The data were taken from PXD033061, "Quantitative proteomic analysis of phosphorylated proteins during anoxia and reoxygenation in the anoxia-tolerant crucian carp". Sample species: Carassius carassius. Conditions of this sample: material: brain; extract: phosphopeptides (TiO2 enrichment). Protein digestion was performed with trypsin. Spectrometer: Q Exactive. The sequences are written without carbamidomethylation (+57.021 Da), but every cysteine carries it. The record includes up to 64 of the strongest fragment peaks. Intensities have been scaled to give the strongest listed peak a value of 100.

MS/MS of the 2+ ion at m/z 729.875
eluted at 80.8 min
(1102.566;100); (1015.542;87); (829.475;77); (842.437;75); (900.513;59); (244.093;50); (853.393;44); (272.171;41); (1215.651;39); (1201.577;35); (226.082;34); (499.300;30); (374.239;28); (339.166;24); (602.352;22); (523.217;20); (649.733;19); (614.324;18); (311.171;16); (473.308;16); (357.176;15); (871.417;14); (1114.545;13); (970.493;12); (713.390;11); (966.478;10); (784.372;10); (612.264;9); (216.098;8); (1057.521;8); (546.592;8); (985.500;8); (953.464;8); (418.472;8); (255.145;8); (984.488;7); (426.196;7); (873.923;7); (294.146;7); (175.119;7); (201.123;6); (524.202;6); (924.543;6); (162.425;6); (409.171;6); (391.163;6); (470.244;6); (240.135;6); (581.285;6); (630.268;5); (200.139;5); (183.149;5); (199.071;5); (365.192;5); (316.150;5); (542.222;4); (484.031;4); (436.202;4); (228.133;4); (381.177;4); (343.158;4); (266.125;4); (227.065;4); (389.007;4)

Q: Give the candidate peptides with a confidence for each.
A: ENLSDAVQEVNIK (prob. 99%)

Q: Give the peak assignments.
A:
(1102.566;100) y10; (1015.542;87) y9; (829.475;77) y7; (842.437;75) none; (900.513;59) y8; (244.093;50) b2; (853.393;44) none; (272.171;41) none; (1215.651;39) y11; (1201.577;35) none; (226.082;34) b2-H2O; (499.300;30) none; (374.239;28) y3; (339.166;24) b3-H2O; (602.352;22) y5; (523.217;20) none; (649.733;19) none; (614.324;18) none; (311.171;16) none; (473.308;16) y4; (357.176;15) b3; (871.417;14) none; (1114.545;13) none; (970.493;12) none; (713.390;11) y6-NH3; (966.478;10) none; (784.372;10) none; (612.264;9) b6-H2O; (216.098;8) a2; (1057.521;8) none; (546.592;8) none; (985.500;8) none; (953.464;8) none; (418.472;8) none; (255.145;8) none; (984.488;7) none; (426.196;7) b4-H2O; (873.923;7) none; (294.146;7) none; (175.119;7) none; (201.123;6) int(LS); (524.202;6) none; (924.543;6) none; (162.425;6) none; (409.171;6) none; (391.163;6) none; (470.244;6) none; (240.135;6) none; (581.285;6) none; (630.268;5) b6; (200.139;5) none; (183.149;5) none; (199.071;5) none; (365.192;5) none; (316.150;5) int(LSD); (542.222;4) none; (484.031;4) none; (436.202;4) none; (228.133;4) none; (381.177;4) none; (343.158;4) int(EVN); (266.125;4) none; (227.065;4) b2-NH3; (389.007;4) none
Further peaks fit a co-eluting peptide: NLHQSGFSLSGSQIDDNIPR, 3+, precursor 729.03. Ions: y1 175.119, b2 228.133, y2 272.171, b3 365.192, y4 499.300, y5 614.324, b7 784.372, y7 842.437, y8 970.493, b9 984.488, y9 1057.521, y10 1114.545, y11 1201.577